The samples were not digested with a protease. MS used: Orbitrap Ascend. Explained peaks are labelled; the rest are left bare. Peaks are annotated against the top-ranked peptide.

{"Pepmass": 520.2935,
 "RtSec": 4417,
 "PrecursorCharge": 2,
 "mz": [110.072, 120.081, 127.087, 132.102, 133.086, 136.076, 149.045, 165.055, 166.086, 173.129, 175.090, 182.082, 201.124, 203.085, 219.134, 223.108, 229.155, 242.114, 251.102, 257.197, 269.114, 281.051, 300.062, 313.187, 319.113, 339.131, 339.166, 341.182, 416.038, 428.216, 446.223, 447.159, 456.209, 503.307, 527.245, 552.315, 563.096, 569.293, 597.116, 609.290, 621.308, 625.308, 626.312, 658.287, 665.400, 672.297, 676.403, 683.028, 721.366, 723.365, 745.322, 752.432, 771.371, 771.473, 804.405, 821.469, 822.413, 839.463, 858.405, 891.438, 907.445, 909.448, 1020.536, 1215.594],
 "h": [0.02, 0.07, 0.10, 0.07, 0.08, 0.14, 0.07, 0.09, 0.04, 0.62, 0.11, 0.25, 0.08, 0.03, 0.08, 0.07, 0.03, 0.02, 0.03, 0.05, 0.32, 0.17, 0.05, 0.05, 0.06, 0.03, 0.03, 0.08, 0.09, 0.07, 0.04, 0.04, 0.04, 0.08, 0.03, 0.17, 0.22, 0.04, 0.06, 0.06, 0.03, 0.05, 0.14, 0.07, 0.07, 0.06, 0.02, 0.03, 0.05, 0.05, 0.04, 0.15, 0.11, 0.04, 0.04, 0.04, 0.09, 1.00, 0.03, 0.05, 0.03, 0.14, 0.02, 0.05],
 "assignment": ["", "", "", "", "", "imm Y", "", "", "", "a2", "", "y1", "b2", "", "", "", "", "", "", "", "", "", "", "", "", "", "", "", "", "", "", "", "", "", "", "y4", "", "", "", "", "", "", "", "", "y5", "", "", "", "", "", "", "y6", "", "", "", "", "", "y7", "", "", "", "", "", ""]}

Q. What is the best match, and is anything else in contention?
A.
1) SISSITIRY - secure

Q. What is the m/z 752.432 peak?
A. The peak at m/z 752.432 comes from y6, that is, the last 6 residues (SITIRY), charge 1+.

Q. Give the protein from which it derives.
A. Angiopoietin-1 receptor (TEK, Q02763), residues 666 to 674.

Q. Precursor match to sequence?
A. Compared with the calculated m/z (520.2928), the error amounts to +1.4 ppm.

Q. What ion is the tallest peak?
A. Peak at m/z 839.463, assigned y7: the last 7 residues (SSITIRY), charge 1+.